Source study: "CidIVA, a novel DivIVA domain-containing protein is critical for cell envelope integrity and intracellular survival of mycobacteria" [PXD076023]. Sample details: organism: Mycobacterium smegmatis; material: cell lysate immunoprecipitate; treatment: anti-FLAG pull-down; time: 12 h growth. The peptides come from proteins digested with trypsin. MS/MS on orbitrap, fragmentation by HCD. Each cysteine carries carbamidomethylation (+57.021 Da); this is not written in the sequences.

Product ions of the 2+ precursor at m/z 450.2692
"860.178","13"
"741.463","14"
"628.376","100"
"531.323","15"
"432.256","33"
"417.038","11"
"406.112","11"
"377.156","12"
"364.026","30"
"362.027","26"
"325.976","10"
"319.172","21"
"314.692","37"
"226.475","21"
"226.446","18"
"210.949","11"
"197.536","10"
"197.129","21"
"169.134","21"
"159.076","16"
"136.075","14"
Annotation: 159.076 b2+, 169.134 int. PV-CO, 197.129 int. PV, 314.692 y6++, 319.172 y3+, 432.256 y4+, 531.323 y5+, 628.376 y6+, 741.463 y7+
First choice: SALPVLGSR (confident, 99%)
Theoretical neutral mass: 898.5236 Da; Backbone bonds with an ion: 5 of 8; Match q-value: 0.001; Neutral mass: 898.524 Da; Residues whose order the peaks leave open: S1-A2, G7-R9